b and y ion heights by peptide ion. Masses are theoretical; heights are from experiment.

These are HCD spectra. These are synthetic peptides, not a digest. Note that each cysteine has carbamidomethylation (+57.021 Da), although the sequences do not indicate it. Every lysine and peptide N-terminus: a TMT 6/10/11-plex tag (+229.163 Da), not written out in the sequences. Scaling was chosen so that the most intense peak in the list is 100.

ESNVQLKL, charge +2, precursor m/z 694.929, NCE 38
359.213 94 b1
446.245 38 b2
489.360 88 y2
560.288 85 b3
602.444 61 y3
629.382 86 b7++
659.356 76 b4
730.502 53 y4
787.415 100 b5
829.571 21 y5
900.499 48 b6
943.614 13 y6
1030.646 38 y7

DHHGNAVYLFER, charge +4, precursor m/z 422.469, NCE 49
175.119 82 y1
207.110 2 b3+++
226.119 4 y3++
241.632 2 b2++
304.162 13 y2
310.161 27 b3++
338.672 40 b4++
345.197 100 b1
395.693 51 b5++
431.212 13 b6++
451.230 26 y3
482.256 90 b2
564.314 9 y4
619.315 5 b3
727.377 3 y5

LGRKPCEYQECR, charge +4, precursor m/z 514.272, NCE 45
175.119 76 y1
278.692 19 b3++
305.216 1 b4+++
335.150 100 y2
337.567 1 b5+++
343.254 32 b1
390.911 8 b6+++
400.276 20 b2
433.925 34 b7+++
464.192 28 y3
488.280 11 b8+++
505.847 12 b5++
530.966 11 b9+++
556.377 30 b3
571.224 2 y8++
573.980 3 b10+++
592.251 33 y4
627.323 5 b11+++
650.384 11 b7++
731.916 9 b8++
749.853 6 y9++
755.314 45 y5
795.945 2 b9++
884.357 17 y6
940.482 2 b11++
1044.387 18 y7
1141.440 45 y8

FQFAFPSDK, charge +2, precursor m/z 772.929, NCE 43
338.197 2 y4++
376.276 100 y1
377.239 78 b1
491.303 14 y2
505.297 99 b2
578.335 11 y3
652.366 64 b3
675.387 78 y4
723.403 58 b4
822.456 16 y5
870.471 15 b5
893.493 6 y6
1040.561 3 y7
1168.620 1 y8
1169.583 2 b8

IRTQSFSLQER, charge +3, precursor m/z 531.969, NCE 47
175.119 100 y1
250.181 9 b2++
300.705 3 b3++
304.162 13 y2
343.254 26 b1
364.734 4 b4++
408.250 15 b5++
432.220 20 y3
481.785 12 b6++
525.301 36 b7++
545.304 18 y4
581.843 4 b8++
600.403 20 b3
632.336 45 y5
710.393 4 b10++
779.405 18 y6
815.494 4 b5
866.437 20 y7
962.562 5 b6
994.495 4 y8
1049.594 5 b7
1095.543 5 y9

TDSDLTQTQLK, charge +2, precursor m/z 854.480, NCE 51
331.218 17 b1
376.276 19 y1
446.245 50 b2
489.360 6 y2
533.277 12 b3
617.418 2 y3
648.304 100 b4
718.466 2 y4
761.388 11 b5
862.436 4 b6
990.494 2 b7